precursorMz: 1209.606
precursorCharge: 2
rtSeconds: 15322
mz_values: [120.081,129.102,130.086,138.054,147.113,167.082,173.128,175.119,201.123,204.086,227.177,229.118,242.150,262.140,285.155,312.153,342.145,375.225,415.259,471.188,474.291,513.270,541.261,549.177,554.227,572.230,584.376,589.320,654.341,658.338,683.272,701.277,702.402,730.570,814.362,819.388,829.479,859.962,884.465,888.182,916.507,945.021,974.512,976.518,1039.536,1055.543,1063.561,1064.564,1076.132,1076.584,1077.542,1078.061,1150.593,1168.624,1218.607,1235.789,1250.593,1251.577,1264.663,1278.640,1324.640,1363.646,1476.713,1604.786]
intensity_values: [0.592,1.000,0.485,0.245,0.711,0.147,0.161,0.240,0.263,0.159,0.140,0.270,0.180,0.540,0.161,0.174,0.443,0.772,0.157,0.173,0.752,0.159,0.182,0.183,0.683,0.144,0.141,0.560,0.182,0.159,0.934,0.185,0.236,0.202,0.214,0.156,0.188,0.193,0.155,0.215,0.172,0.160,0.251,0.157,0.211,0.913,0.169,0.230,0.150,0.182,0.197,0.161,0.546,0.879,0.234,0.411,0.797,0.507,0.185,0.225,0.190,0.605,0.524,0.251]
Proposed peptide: [-17.0265]-QMVETELKLIC[+57.0215]C[+57.0215]DILDVLDK
Probability: 99%
Modifications: cyclisation to pyroglutamate on the N-terminus, carbamidomethylation on C11 and carbamidomethylation on C12
Protein match: 14-3-3 protein epsilon (YWHAE, P62258)
Residues: 87-106
Species: Homo sapiens
Observed mass: 2417.197 Da
Order not shown by the fragments: Q1-V3, K8-L9, C11-I14
Annotation:
147.113	y1
262.140	y2
375.225	y3
474.291	y4
589.320	y5
702.402	y6
1250.593	y10
1363.646	y11
974.512	y16++
342.145	b3
471.188	b4
572.230	b5
701.277	b6
814.362	b7
1055.543	b9
1168.624	b10
129.102	y1-H2O
130.086	y1-NH3
554.227	b5-H2O
683.272	b6-H2O
201.123	internal VE-CO
229.118	internal VE
549.177	internal IC[+57.0215]C[+57.0215]D

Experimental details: The biological source of the sample is Homo sapiens. Conditions of this sample: material: cell line; strain: OVCA433. enzyme=trypsin. The fragmentation method was HCD.